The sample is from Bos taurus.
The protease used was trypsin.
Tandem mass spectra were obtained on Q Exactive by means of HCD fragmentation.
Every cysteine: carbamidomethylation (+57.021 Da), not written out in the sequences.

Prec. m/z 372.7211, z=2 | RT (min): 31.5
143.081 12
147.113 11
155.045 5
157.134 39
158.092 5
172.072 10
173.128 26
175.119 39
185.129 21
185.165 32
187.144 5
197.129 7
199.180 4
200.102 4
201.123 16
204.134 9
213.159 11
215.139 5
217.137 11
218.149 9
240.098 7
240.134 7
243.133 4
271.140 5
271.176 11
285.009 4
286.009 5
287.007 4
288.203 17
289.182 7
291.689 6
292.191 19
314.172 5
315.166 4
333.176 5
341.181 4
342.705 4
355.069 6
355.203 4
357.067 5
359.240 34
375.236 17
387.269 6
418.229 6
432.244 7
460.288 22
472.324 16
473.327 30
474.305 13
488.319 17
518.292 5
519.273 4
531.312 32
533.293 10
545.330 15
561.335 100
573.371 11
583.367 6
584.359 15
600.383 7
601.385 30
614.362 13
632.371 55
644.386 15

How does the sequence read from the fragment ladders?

The precursor at m/z 372.7211 with charge 2+ has a neutral mass of 743.428 Da.

y series, read from the C-terminus, beginning at water plus a proton (19.018):
y1 175.119: +156.101 = R
y2 288.203: +113.084 = L/I
y3 359.240: +71.037 = A
y4 460.288: +101.048 = T
y5 573.371: +113.083 = L/I
Gap from the last y ion to MH+: 171.06 = a gap, perhaps G + N

Result: (171.06 Da)LTALR, incomplete where a mass is shown. I and L are not distinguished.

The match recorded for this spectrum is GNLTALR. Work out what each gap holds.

171.06: GN, 171.064 by calculation
The peptide's calculated mass is 743.429 Da.

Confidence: firm, 99%
Peak annotations:
175.119 y1
288.203 y2
359.240 y3
460.288 y4
573.371 y5
172.072 b2
158.092 y1-NH3
271.176 y2-NH3
155.045 b2-NH3